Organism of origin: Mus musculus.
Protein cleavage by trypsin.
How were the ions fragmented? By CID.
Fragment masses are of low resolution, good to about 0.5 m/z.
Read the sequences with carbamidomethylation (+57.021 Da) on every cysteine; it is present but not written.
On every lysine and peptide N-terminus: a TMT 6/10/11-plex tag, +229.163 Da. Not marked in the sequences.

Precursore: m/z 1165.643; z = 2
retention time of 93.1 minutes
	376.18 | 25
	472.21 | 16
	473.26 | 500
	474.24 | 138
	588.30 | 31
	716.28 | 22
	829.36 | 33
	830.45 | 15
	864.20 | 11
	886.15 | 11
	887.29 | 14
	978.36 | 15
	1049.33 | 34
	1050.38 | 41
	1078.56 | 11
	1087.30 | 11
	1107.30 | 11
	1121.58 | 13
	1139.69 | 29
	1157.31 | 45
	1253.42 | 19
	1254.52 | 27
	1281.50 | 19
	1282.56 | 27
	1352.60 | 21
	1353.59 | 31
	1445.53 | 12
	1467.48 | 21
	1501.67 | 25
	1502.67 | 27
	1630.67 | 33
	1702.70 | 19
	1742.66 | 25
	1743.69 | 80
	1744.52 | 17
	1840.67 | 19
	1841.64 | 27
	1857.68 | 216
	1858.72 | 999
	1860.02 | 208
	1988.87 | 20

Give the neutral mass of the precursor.
It is 2329.271 Da, since (m/z − 1.00728) × 2 gives that value.

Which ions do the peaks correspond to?
* 376.18 = y1
* 473.26 = y2 or a3
* 588.30 = y3
* 716.28 = b5
* 829.36 = b6
* 830.45 = b6 iso1
* 978.36 = y6
* 1049.33 = b8
* 1352.60 = b11
* 1501.67 = y11
* 1502.67 = y11 iso1
* 1742.66 = b14
* 1857.68 = b15

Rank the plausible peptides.
* ITGQSLGYGFVNYIDPK 99%

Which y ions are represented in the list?
y1, y3, y6 and y11.

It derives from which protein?
ELAV-like protein 4 (Elavl4, Q61701), residues 87 to 103 (shared; other genes: 1).

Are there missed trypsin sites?
There are none.